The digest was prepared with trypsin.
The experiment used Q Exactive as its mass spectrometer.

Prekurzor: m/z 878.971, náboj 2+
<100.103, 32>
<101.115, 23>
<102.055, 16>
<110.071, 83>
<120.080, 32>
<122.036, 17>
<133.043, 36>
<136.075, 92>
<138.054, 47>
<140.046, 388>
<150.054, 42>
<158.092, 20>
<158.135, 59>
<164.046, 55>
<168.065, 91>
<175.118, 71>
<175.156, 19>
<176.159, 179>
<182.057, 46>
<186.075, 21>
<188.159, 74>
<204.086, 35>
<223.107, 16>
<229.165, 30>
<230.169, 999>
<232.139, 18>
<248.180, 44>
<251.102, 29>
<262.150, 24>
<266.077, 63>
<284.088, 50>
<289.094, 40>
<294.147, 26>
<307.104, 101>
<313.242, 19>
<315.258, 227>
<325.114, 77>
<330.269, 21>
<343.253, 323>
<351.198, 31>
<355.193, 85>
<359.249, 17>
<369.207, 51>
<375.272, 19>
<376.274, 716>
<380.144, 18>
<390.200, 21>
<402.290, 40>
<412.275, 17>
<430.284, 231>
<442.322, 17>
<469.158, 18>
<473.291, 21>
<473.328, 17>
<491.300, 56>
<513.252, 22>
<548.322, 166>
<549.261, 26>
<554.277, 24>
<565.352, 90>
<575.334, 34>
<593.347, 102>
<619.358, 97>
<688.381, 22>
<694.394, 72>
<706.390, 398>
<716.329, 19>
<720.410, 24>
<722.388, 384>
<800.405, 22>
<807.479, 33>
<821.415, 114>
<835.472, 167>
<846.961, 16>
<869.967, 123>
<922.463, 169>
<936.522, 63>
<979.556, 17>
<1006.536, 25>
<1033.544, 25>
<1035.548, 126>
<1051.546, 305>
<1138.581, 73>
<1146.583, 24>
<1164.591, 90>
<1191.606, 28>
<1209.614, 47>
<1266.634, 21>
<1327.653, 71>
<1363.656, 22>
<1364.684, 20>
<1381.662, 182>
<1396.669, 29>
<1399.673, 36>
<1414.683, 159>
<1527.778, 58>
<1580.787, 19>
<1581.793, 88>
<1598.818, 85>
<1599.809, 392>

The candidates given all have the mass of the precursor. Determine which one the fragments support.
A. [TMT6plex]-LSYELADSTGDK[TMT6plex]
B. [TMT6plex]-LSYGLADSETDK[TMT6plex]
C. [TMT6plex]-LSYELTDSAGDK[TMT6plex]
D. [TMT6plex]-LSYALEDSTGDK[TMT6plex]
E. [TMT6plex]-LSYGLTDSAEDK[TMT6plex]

The answer is [TMT6plex]-LSYELTDSAGDK[TMT6plex], option C. How many b and y ions match? 16 for A, 10 for B, 22 for C, 12 for D and 10 for E.

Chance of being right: 99%
Ion assignments: y1 at 376.274; y2 at 491.300; y3 at 548.322; y4 at 619.358; y5 at 706.390; y6 at 821.415; y7 at 922.463; y8 at 1035.548; y9 at 1164.591; y10 at 1327.653; y11 at 1414.683; b1 at 343.253; b2 at 430.284; b3 at 593.347; b4 at 722.388; b5 at 835.472; b6 at 936.522; b7 at 1051.546; b8 at 1138.581; b9 at 1209.614; b10 at 1266.634; b11 at 1381.662; y1-NH3 at 359.249; y2-H2O at 473.291; y5-H2O at 688.381; y9-H2O at 1146.583; y11-H2O at 1396.669; b2-H2O at 412.275; b3-H2O at 575.334; b7-H2O at 1033.544; b9-H2O at 1191.606; b11-H2O at 1363.656; a1 at 315.258; a2 at 402.290; a3 at 565.352; a4 at 694.394; a5 at 807.479; prec-H2O(2+) at 869.967; int SY-CO at 223.107; int SY at 251.102; int SYE at 380.144; Imm-E at 102.055; Imm-Y at 136.075; whole tag at 230.169